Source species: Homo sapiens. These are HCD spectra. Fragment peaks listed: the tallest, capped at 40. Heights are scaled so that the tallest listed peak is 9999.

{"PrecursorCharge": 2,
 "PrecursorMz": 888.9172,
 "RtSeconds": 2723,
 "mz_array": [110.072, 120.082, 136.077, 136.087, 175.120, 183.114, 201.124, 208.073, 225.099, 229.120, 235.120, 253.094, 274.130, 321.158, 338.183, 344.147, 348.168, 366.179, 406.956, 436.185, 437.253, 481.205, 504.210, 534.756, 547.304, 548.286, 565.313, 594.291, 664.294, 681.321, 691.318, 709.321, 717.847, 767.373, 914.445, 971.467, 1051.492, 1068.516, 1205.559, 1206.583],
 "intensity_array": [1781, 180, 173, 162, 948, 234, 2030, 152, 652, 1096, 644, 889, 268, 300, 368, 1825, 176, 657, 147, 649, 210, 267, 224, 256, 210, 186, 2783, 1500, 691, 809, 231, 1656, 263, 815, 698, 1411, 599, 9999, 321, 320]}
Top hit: DLDLDHPGFSDQVYR (0.99)
Modified residues: none
Chemical formula: C78H113N21O27
Theoretical neutral mass: 1775.8115 Da
Mass error: +4.7 ppm
From protein: Tyrosine 3-monooxygenase (TH, P07101)
Location: 217-231
Protein's organism: Homo sapiens
Neutral mass: 1775.820 Da
Fragment annotation: 1068.516: y9, 565.313: y4, 201.124: a2, 344.147: b3, 110.072: imm H, 709.321: b6, 594.291: y10-H2O++, 971.467: y8, 229.120: b2, 175.120: y1, 253.094: DH internal, 767.373: y6, 681.321: a6, 914.445: y7, 366.179: LDH internal, 225.099: DH-CO internal, 235.120: HP internal, 1051.492: y9-NH3, 338.183: y2, 1205.559: y10, 321.158: y2-NH3, 481.205: DLDH internal, 534.756: y9++, 504.210: PGFSD internal, 437.253: y3, 547.304: y4-H2O, 548.286: y4-NH3, 120.082: imm F, 136.077: imm Y